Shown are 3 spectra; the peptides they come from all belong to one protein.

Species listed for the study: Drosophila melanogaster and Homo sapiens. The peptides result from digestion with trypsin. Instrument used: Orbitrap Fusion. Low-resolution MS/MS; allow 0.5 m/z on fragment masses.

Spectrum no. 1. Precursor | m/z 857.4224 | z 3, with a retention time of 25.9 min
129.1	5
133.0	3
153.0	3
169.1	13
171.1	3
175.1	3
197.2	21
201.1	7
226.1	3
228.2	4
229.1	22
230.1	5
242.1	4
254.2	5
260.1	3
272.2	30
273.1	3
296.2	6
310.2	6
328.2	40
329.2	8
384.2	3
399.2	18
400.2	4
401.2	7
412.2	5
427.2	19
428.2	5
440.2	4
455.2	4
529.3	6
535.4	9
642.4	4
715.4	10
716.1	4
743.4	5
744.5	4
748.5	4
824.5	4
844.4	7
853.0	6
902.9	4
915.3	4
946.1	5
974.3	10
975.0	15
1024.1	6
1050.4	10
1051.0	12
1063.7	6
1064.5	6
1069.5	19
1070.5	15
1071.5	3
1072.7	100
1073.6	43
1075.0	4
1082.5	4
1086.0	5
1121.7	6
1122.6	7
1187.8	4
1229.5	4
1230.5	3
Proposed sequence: VPMVPVGWSEMQC(cam)PQTTIKEPR
Certainty: 99%
Ions assigned:
129.1	5	n/a
133.0	3	n/a
153.0	3	n/a
169.1	13	a2
171.1	3	n/a
175.1	3	y1
197.2	21	b2
201.1	7	y3^2
226.1	3	n/a
228.2	4	n/a
229.1	22	n/a
230.1	5	n/a
242.1	4	n/a
254.2	5	y2-18
260.1	3	n/a
272.2	30	y2
273.1	3	n/a
296.2	6	n/a
310.2	6	b3-18
328.2	40	b3
329.2	8	n/a
384.2	3	y3-17
399.2	18	a4
400.2	4	n/a
401.2	7	y3
412.2	5	n/a
427.2	19	b4
428.2	5	b4 isotope
440.2	4	n/a
455.2	4	n/a
529.3	6	y4
535.4	9	y9^2
642.4	4	y5
715.4	10	y18^3
716.1	4	n/a
743.4	5	y6
744.5	4	n/a
748.5	4	n/a
824.5	4	n/a
844.4	7	n/a
853.0	6	y14^2
902.9	4	n/a
915.3	4	n/a
946.1	5	y15^2
974.3	10	n/a
975.0	15	y16^2
1024.1	6	y17^2
1050.4	10	n/a
1051.0	12	n/a
1063.7	6	n/a
1064.5	6	b10-18
1069.5	19	y9
1070.5	15	y9 isotope
1071.5	3	n/a
1072.7	100	y18^2
1073.6	43	n/a
1075.0	4	n/a
1082.5	4	b10
1086.0	5	n/a
1121.7	6	n/a
1122.6	7	n/a
1187.8	4	y20^2
1229.5	4	n/a
1230.5	3	n/a

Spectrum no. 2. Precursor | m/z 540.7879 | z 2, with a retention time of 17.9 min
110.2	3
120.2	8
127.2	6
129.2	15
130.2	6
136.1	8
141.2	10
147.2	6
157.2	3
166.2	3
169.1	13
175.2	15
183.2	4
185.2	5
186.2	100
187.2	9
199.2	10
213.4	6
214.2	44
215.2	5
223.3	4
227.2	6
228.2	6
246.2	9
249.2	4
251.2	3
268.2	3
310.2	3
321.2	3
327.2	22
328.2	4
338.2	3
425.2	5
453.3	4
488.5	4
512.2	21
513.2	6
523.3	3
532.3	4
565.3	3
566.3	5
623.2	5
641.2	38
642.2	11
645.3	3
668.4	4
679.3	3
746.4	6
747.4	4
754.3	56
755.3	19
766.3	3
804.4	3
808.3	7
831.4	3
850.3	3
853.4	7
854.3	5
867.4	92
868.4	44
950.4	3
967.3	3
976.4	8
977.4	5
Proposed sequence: NVLLESSYR
Certainty: 99%
Ions assigned:
110.2	3	n/a
120.2	8	n/a
127.2	6	n/a
129.2	15	n/a
130.2	6	n/a
136.1	8	immonium Y
141.2	10	n/a
147.2	6	n/a
157.2	3	y1-18
166.2	3	n/a
169.1	13	n/a
175.2	15	y1
183.2	4	n/a
185.2	5	n/a
186.2	100	a2
187.2	9	n/a
199.2	10	n/a
213.4	6	n/a
214.2	44	b2
215.2	5	n/a
223.3	4	n/a
227.2	6	n/a
228.2	6	n/a
246.2	9	n/a
249.2	4	n/a
251.2	3	n/a
268.2	3	n/a
310.2	3	b3-17
321.2	3	n/a
327.2	22	b3
328.2	4	n/a
338.2	3	y2
425.2	5	y3
453.3	4	n/a
488.5	4	n/a
512.2	21	y4
513.2	6	y4 isotope
523.3	3	n/a
532.3	4	n/a
565.3	3	n/a
566.3	5	n/a
623.2	5	y5-18
641.2	38	y5
642.2	11	y5 isotope
645.3	3	n/a
668.4	4	n/a
679.3	3	n/a
746.4	6	n/a
747.4	4	n/a
754.3	56	y6
755.3	19	y6 isotope
766.3	3	n/a
804.4	3	n/a
808.3	7	n/a
831.4	3	n/a
850.3	3	n/a
853.4	7	n/a
854.3	5	n/a
867.4	92	y7
868.4	44	y7 isotope
950.4	3	n/a
967.3	3	n/a
976.4	8	n/a
977.4	5	n/a

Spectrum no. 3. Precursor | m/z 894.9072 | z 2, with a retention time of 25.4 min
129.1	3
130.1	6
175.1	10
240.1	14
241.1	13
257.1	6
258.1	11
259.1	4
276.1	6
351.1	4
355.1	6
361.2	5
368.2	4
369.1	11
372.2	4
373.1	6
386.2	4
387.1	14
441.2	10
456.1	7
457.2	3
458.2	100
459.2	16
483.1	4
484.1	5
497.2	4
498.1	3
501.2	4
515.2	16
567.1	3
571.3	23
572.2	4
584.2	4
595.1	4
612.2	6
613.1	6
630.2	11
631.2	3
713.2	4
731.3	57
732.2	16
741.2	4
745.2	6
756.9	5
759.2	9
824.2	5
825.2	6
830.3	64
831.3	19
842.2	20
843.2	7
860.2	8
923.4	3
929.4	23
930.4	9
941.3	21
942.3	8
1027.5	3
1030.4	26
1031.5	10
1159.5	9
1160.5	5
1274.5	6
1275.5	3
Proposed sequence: (ac)-SEQQDETVVC(cam)LPGER
Certainty: 99%
Ions assigned:
129.1	3	n/a
130.1	6	b1
175.1	10	y1
240.1	14	n/a
241.1	13	n/a
257.1	6	n/a
258.1	11	n/a
259.1	4	b2
276.1	6	n/a
351.1	4	n/a
355.1	6	n/a
361.2	5	y3
368.2	4	n/a
369.1	11	b3-18
372.2	4	n/a
373.1	6	n/a
386.2	4	n/a
387.1	14	b3
441.2	10	y4-17
456.1	7	n/a
457.2	3	n/a
458.2	100	y4
459.2	16	y4 isotope
483.1	4	n/a
484.1	5	n/a
497.2	4	b4-18
498.1	3	n/a
501.2	4	n/a
515.2	16	b4
567.1	3	n/a
571.3	23	y5
572.2	4	y5 isotope
584.2	4	n/a
595.1	4	n/a
612.2	6	b5-18
613.1	6	n/a
630.2	11	b5
631.2	3	b5 isotope
713.2	4	y6-18
731.3	57	y6
732.2	16	y6 isotope
741.2	4	b6-18
745.2	6	n/a
756.9	5	n/a
759.2	9	b6
824.2	5	n/a
825.2	6	n/a
830.3	64	y7
831.3	19	y7 isotope
842.2	20	b7-18
843.2	7	n/a
860.2	8	b7
923.4	3	n/a
929.4	23	y8
930.4	9	y8 isotope
941.3	21	b8-18
942.3	8	n/a
1027.5	3	n/a
1030.4	26	y9
1031.5	10	y9 isotope
1159.5	9	y10
1160.5	5	y10 isotope
1274.5	6	y11
1275.5	3	y11 isotope

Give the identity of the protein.
Csl4 (Csl4, Q9VKJ4, Drosophila melanogaster).

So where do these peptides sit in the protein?
SEQQDETVVCLPGER (2-16), NVLLESSYR (96-104), VPMVPVGWSEMQCPQTTIKEPR (168-189).

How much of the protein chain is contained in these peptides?
Of 204 residues, they cover 46 (23%).